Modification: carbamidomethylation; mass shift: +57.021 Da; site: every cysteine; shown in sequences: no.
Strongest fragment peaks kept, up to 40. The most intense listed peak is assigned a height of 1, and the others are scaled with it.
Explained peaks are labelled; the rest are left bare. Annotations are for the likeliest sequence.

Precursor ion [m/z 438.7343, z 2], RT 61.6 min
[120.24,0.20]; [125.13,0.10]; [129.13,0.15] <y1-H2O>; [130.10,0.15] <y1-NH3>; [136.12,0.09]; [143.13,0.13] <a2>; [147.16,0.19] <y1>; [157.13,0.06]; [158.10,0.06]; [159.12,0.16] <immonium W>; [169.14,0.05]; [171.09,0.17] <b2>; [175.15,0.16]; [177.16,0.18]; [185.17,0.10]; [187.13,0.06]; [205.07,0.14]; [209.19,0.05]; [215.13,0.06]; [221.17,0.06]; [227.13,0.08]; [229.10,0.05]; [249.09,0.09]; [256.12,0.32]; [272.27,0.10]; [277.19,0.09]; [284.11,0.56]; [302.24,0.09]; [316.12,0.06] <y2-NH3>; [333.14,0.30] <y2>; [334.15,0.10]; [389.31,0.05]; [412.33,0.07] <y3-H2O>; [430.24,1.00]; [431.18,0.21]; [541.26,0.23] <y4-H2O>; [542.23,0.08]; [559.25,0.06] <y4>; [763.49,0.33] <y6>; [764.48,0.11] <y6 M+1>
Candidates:
- LGFEPWK: 99%
Elemental formula: C44H61N9O10
Share of listed intensity explained: 34%
Bonds covered: 5 of 6
Observed mass: 875.454 Da
Order taken from the database: E4-P5

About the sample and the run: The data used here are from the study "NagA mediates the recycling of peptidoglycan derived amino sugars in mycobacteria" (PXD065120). Organism: Mycolicibacterium smegmatis. The sample: material: whole cells; medium: Middlebrook 7H9; time: mid-exponential phase (OD600 0.8); genotype: wild type. Digest: trypsin. The instrument was Orbitrap Fusion. Fragments were measured at unit resolution, so match them within 0.5 m/z.